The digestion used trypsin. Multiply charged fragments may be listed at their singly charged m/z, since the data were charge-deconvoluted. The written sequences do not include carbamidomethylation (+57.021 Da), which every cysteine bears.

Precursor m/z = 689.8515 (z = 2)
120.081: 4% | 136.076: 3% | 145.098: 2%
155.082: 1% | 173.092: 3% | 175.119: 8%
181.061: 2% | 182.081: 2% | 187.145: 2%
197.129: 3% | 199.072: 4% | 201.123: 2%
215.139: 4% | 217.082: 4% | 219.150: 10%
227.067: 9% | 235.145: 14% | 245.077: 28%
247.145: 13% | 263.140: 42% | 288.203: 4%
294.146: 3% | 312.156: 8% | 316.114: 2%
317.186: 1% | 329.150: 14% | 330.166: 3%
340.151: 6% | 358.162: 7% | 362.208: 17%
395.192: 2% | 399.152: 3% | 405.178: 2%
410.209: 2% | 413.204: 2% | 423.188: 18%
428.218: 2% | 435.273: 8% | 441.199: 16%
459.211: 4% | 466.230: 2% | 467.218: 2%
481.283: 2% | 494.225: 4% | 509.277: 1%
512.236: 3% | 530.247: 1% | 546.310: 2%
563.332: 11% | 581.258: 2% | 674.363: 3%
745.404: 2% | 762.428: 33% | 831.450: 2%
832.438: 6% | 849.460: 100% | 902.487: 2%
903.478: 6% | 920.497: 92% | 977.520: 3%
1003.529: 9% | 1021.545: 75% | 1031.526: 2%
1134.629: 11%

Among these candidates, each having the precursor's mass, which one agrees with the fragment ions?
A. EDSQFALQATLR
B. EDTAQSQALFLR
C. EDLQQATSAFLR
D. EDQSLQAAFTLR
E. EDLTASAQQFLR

(E)

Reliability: very high
Assignments:
120.08 → F immonium
145.10 → int(TA-28)
155.08 → int(TA-18)
173.09 → int(TA)
175.12 → y1
187.15 → int(LT-28)
197.13 → int(LT-18)
215.14 → int(LT)
217.08 → a2
227.07 → b2-18
245.08 → b2
288.20 → y2
330.17 → a3
340.15 → b3-18
358.16 → b3
435.27 → y3
441.20 → b4-18
459.21 → b4
512.24 → b5-18
530.25 → b5
546.31 → y4-17
563.33 → y4
674.36 → y5-17
745.40 → y6-17
762.43 → y6
831.45 → y7-18
832.44 → y7-17
849.46 → y7
902.49 → y8-18
903.48 → y8-17
920.50 → y8
1003.53 → y9-18
1021.55 → y9
1134.63 → y10